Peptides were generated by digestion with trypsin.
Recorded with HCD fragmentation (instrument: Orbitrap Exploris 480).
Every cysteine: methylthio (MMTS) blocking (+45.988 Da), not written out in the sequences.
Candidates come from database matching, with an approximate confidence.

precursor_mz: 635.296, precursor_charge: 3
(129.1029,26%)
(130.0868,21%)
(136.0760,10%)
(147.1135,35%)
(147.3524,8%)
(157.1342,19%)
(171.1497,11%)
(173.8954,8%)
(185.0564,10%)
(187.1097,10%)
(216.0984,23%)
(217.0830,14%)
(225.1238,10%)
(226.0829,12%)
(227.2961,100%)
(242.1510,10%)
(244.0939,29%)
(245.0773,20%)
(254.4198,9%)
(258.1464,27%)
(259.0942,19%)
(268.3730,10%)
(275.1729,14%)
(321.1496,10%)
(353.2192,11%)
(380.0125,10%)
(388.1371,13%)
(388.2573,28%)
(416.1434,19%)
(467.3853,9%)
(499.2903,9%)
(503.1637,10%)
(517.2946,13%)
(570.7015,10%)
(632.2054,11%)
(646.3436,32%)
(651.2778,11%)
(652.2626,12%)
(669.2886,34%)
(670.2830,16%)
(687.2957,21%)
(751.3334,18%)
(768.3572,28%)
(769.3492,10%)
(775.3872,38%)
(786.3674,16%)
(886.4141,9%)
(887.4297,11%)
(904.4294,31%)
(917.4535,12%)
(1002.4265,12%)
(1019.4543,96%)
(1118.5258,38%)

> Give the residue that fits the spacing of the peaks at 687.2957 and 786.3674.
The observed gap, 99.0717, agrees with the residue mass of valine (V), 99.0684.

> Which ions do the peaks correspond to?
* 147.1135 = y1
* 275.1729 = y2
* 388.2573 = y3
* 646.3436 = y5
* 775.3872 = y6
* 904.4294 = y7
* 1019.4543 = y8
* 1118.5258 = y9
* 244.0939 = b2
* 416.1434 = b4
* 687.2957 = b7
* 786.3674 = b8
* 129.1029 = y1-H2O
* 130.0868 = y1-NH3
* 258.1464 = y2-NH3
* 499.2903 = y4-H2O
* 886.4141 = y7-H2O
* 1002.4265 = y8-NH3
* 226.0829 = b2-H2O
* 669.2886 = b7-H2O
* 768.3572 = b8-H2O
* 216.0984 = a2
* 217.0830 = internal DE-CO
* 242.1510 = internal LQ
* 245.0773 = internal DE
* 259.0942 = internal EE
* 388.1371 = internal EEE
* 503.1637 = internal DEEE

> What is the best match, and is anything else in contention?
NEGDLGTVVDEEEELQK
Match probability: 99%

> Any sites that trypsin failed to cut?
None present.